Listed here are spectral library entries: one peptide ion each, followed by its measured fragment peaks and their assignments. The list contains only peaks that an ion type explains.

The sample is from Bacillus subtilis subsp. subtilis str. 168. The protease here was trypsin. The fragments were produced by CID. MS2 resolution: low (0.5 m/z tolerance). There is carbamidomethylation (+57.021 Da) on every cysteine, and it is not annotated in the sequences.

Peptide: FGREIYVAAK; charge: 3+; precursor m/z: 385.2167
```text
(503.89,100%) [y9++]
(289.15,86%) [y3]
(551.34,67%) [y5]
(603.35,37%) [b5]
(276.18,26%) [y5++]
(766.38,25%) [b6]
(302.26,25%) [b5++]
(218.10,22%) [y2]
(147.06,19%) [y1]
(129.04,16%) [y1-H2O]
(552.32,15%) [y5 isotope]
(433.31,15%) [b7++]
(120.10,14%) [immonium F]
(490.24,12%) [b4]
(468.84,9%) [b8++]
(136.10,9%) [immonium Y]
(767.43,9%) [b6 isotope]
(604.36,8%) [b5 isotope]
(200.14,5%) [y2-H2O]
```
Certainty: 0.99

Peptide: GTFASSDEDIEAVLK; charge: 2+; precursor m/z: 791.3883
```text
(1205.63,100%) [y11]
(1118.59,60%) [y10]
(1031.63,35%) [y9]
(712.44,33%) [y13++]
(559.42,26%) [y5]
(916.51,24%) [y8]
(1276.67,22%) [y12]
(1304.54,21%) [b13-H2O]
(769.47,16%) [y7-H2O]
(1322.72,15%) [b13]
(260.25,12%) [y2]
(377.14,12%) [b4]
(464.22,11%) [b5]
(672.59,11%) [y6]
(1005.60,9%) [b10-H2O]
(446.37,9%) [b5-H2O]
(533.27,9%) [b6-H2O]
(1187.58,9%) [y11-H2O]
(1023.44,8%) [b10]
(430.33,8%) [y4]
(1152.65,8%) [b11]
(288.19,7%) [b3-H2O]
(1223.53,6%) [b12]
```
Certainty: 0.99